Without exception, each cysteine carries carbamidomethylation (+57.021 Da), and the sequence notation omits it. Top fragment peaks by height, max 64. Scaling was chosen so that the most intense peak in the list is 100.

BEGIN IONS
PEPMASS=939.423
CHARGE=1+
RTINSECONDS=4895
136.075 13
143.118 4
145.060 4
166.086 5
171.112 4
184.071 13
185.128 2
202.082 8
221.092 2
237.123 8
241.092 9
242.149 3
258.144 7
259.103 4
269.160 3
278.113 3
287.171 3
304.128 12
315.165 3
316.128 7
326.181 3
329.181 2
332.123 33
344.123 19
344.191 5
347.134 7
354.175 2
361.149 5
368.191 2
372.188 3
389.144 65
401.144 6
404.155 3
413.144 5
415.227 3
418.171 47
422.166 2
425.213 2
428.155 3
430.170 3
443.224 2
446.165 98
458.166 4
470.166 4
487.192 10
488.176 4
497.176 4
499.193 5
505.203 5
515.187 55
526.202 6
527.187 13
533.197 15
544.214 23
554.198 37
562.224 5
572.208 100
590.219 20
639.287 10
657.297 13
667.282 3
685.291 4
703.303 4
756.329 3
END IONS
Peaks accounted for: imm. Y (136.08) | internal-GL-CO (143.12) | internal-GS (145.06) | y1 (166.09) | internal-GL (171.11) | internal-GGS-H2O (184.07) | internal-LA (185.13) | internal-GGS (202.08) | internal-GY (221.09) | y2 (237.12) | internal-GLA (242.15) | internal-SGL (258.14) | internal-GGSG (259.10) | internal-GYG (278.11) | a3 (304.13) | internal-GSGL (315.17) | internal-SGLA (329.18) | b3 (332.12) | a4 (361.15) | b4 (389.14) | a5 (418.17) | b5-H2O (428.16) | b5 (446.17) | a6 (505.20) | b6-H2O (515.19) | b6 (533.20) | a7 (562.22) | b7-H2O (572.21) | b7 (590.22) | b8-H2O (685.29) | b8 (703.30) | b9-H2O (756.33)
Likeliest peptide: (-17.03)-QGYGGSGLAF
Confidence: very strong, 99%
Close rivals: none in contention
Mods: cyclisation to pyroglutamate on the N-terminus
Calculated mass: 938.4134 Da
Bond coverage: 7 of 9
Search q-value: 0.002
Neutral mass: 938.416 Da

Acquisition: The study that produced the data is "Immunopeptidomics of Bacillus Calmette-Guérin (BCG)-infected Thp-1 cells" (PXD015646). Conditions of this sample: organism: Homo sapiens infected with Mycobacterium bovis BCG; strain: THP-1; material: macrophage-like cells (PMA-differentiated); treatment: infection with BCG-GFP; extract: HLA class I-bound peptides (W6/32 immunoprecipitation); fraction: pooled even HPLC fractions. Enzyme field: none; sample not digested. Instrument: Orbitrap Fusion Lumos.